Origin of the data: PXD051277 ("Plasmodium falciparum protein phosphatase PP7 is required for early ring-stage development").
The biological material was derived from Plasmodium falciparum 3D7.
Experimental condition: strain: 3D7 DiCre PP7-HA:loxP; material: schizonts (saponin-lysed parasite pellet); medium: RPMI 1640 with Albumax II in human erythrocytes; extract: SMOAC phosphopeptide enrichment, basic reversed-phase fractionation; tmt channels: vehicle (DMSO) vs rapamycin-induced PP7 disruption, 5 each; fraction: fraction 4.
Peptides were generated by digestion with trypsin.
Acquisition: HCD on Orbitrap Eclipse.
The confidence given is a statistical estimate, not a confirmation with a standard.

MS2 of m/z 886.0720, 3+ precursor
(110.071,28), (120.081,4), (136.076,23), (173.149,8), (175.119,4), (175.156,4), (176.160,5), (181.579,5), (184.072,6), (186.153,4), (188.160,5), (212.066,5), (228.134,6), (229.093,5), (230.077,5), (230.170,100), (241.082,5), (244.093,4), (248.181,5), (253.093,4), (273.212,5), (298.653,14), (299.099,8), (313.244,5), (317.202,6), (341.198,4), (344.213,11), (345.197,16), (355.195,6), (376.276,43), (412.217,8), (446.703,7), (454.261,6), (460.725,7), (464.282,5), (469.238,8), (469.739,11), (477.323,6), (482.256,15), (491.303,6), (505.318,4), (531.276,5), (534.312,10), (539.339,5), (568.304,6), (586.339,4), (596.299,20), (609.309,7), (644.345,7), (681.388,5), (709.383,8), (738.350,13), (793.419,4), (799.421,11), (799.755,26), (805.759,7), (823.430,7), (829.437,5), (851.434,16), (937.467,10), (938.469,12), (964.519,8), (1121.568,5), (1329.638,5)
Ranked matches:
#1 (tmt)-SYEELIYSDM(ox)S(ph)S(ph)NRVTK(tmt)	low
#2 (tmt)-SYEELIY(ph)S(ph)DM(ox)SSNRVTK(tmt)	very low
#3 (tmt)-SYEELIY(ph)SDM(ox)SS(ph)NRVTK(tmt)	very low
#4 (tmt)-SYEELIYS(ph)DM(ox)S(ph)SNRVTK(tmt)	very low
Localization is not certain.
Neutral mass: 2655.194 Da
Peak annotations for the leading candidate: 136.076 -> Y immonium, 230.170 -> intact tag, 317.202 -> b1, 376.276 -> y1, 477.323 -> y2, 609.309 -> b3, 738.350 -> b4, 851.434 -> b5, 964.519 -> b6, 1329.638 -> b9